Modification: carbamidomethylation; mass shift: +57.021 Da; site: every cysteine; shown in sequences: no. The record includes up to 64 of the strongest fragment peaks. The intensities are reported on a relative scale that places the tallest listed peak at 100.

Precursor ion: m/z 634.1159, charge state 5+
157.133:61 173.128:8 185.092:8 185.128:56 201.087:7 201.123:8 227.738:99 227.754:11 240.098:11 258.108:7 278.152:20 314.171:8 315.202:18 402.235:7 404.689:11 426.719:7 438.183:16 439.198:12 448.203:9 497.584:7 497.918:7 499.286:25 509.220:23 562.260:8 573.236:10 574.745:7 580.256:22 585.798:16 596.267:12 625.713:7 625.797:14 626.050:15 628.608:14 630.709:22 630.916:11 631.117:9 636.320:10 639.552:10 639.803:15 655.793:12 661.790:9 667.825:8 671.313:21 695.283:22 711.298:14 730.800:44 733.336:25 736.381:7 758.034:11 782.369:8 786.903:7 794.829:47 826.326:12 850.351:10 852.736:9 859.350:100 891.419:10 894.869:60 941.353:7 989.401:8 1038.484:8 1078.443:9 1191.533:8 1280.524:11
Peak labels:
y2-NH3 201.123
y3 315.202
y4 402.235
b7^2 404.689
b8-H2O^2 439.198
b8^2 448.203
y5 499.286
b10^2 562.260
prec-NH3^5 630.709
b6 671.313
b14^2 733.336
Suggested sequence: RPSTNDHSLDEGVGLVHSNTATEHIPSPAK
Confidence: highly likely, 90%
Mods: none; Chemical formula: C133H212N42O48; Theoretical neutral mass: 3165.5439 Da; Precursor mass error: -0.3 ppm; Stretches of unproven order: R1-D6, L9-D10, E11-G14, L15-I25, P28-K30

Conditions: Proteins were digested with trypsin. Fragmentation = HCD.